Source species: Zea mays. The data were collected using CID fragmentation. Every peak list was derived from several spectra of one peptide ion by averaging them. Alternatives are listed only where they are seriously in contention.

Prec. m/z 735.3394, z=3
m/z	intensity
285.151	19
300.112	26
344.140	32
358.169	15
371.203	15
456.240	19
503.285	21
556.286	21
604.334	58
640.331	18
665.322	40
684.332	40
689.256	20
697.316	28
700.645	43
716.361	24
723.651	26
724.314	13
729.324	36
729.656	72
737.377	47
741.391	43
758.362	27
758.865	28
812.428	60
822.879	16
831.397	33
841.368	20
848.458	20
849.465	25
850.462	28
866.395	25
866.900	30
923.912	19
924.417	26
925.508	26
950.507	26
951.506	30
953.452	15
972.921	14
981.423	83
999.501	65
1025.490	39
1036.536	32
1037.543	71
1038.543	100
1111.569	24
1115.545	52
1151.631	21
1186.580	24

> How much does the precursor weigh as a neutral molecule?
Taking the proton mass 1.00728 off the m/z and then multiplying by 3 gives 2202.996 Da.

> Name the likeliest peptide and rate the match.
NKDDSEWSMGEIAHTLTNR [near certain, 99%]

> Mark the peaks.
b3 at 358.169, y6++ at 371.203, y4 at 503.285, y10++ at 556.286, y5 at 604.334, y12++ at 665.322, b6 at 689.256, y18+++ at 697.316, parent-H2O+++ at 729.324, parent-NH3+++ at 729.656, y6 at 741.391, y13++ at 758.362, y13++ isotope at 758.865, y7 at 812.428, y14++ at 822.879, y15++ at 866.395, y15++ isotope at 866.900, y16++ at 923.912, y16++ isotope at 924.417, y8 at 925.508, y17-NH3++ at 972.921, y17++ at 981.423, y9-H2O at 1036.536, y10 at 1111.569